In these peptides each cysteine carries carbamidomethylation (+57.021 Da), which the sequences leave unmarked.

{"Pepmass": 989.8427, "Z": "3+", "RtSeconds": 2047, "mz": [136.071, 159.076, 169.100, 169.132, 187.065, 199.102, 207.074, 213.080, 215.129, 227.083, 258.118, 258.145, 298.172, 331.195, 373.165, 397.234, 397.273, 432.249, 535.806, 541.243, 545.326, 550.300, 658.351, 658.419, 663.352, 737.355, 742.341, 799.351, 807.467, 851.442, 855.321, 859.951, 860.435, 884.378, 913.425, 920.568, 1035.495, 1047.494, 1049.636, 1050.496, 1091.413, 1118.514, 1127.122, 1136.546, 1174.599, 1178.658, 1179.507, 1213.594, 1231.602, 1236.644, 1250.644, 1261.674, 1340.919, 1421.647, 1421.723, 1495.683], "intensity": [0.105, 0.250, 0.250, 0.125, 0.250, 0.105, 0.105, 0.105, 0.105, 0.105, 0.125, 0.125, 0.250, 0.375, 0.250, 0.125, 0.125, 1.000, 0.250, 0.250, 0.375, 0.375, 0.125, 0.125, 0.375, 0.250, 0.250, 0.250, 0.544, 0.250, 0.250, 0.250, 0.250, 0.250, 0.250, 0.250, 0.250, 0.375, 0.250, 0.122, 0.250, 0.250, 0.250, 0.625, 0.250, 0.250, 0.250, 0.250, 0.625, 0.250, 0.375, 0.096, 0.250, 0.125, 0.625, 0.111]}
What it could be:
1. LLGSDYGTIDTIPVTGEGEELYVLTPSK | strong
Chemical formula: C133H211N29O47
Calculated mass: 2966.5012 Da
Explained intensity: 34%
Cleavages seen: 8 of 27
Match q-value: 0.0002
Order not fixed by the main ion series: L1-D10, P13-T15, G16-L21, Y22-V23, P26-K28
Explained peaks: int(LGS) = 258.145 | y3 = 331.195 | y4 = 432.249 | y5 = 545.326 | y7 = 807.467 | y16-NH3 2+ = 851.442 | y16 2+ = 859.951 | b10 = 1035.495 | b11 = 1136.546 | b12-H2O = 1231.602 | y13 = 1421.723

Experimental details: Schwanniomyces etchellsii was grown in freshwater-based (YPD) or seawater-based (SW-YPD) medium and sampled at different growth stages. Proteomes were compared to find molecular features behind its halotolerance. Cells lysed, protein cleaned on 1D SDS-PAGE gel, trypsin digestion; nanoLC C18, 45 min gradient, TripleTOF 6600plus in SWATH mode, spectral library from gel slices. The sample: organism: Schwanniomyces etchellsii; strain: CECT 11406; material: yeast cells. The sample was digested using trypsin. Mass spectrometer: TripleTOF 6600+.